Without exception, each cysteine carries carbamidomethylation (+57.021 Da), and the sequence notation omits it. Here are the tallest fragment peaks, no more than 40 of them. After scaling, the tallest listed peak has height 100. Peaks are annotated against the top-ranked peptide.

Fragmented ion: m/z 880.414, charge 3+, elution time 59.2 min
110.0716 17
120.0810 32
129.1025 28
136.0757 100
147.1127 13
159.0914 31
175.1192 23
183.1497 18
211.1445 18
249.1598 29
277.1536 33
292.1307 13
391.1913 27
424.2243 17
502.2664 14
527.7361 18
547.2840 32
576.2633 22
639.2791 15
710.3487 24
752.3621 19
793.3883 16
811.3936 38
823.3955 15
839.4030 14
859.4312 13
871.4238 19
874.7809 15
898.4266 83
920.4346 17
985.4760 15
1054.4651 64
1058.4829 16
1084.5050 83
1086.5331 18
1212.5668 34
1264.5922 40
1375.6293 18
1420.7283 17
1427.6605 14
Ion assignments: 110.0716 -> immonium H; 136.0757 -> immonium Y; 159.0914 -> immonium W; 175.1192 -> y1; 183.1497 -> int. PL-CO; 211.1445 -> int. PL; 249.1598 -> int. LY-CO; 277.1536 -> int. LY; 292.1307 -> int. YQ; 391.1913 -> y3; 502.2664 -> int. PLYQ; 527.7361 -> b10 2+; 547.2840 -> y5; 576.2633 -> b11 2+; 639.2791 -> b6; 710.3487 -> y6; 752.3621 -> b7; 793.3883 -> y13 2+; 811.3936 -> y7; 823.3955 -> b8; 898.4266 -> y8; 1054.4651 -> b10; 1084.5050 -> y9; 1212.5668 -> y10; 1264.5922 -> b12; 1375.6293 -> y11; 1427.6605 -> b13
Best candidate: SDGEHILACAPLYQWSTYGVSER (prob. 0.99)
Formula: C116H171N31O38S | Calculated mass: 2638.2122 Da | Bonds covered: 14 of 22 | Stretches of unproven order: S1-I6, C9-A10, G19-V20, S21-E22

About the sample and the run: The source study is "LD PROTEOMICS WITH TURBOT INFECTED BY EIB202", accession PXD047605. The specimen is from Scophthalmus maximus. Experimental condition: material: liver lipid droplets; time: 48 hours post-injection; treatment: PBS injection (control). Digestion was done with trypsin. Fragment spectra were generated by HCD and measured on Q Exactive HF.